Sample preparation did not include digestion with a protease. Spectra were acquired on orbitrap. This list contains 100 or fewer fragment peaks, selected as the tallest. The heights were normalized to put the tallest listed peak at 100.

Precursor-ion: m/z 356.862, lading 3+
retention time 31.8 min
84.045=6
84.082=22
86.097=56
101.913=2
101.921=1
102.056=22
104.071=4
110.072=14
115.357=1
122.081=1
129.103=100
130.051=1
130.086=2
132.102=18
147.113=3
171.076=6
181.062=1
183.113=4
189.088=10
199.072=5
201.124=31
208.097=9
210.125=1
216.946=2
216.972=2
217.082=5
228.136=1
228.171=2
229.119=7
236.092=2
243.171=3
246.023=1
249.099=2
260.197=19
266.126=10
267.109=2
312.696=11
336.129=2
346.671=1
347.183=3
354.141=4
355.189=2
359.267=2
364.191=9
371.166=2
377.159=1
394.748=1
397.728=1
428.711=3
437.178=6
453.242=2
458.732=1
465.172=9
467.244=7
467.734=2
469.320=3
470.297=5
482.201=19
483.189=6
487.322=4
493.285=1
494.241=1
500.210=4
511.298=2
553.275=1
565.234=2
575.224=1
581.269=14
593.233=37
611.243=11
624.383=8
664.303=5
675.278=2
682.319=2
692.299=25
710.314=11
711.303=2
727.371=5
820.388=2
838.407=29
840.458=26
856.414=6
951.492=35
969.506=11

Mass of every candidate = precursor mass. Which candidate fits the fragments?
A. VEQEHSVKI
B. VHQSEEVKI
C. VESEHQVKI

Answer: C

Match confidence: confident
Ions assigned: y1 at 132.102 | y2 at 260.197 | y3 at 359.267 | y4 at 487.322 | y5 at 624.383 | y5++ at 312.696 | y7 at 840.458 | y8 at 969.506 | b2 at 229.119 | b6 at 710.314 | y2-NH3 at 243.171 | y4-NH3 at 470.297 | y8-H2O at 951.492 | b6-H2O at 692.299 | a2 at 201.124 | a6 at 682.319 | internal SEH-H2O at 336.129 | internal SEH at 354.141 | internal SEHQ at 482.201 | internal EHQV at 494.241 | imm(E-H2O) at 84.045 | imm(K-NH3) at 84.082 | imm(L/I) at 86.097 | imm(E) at 102.056 | imm(H) at 110.072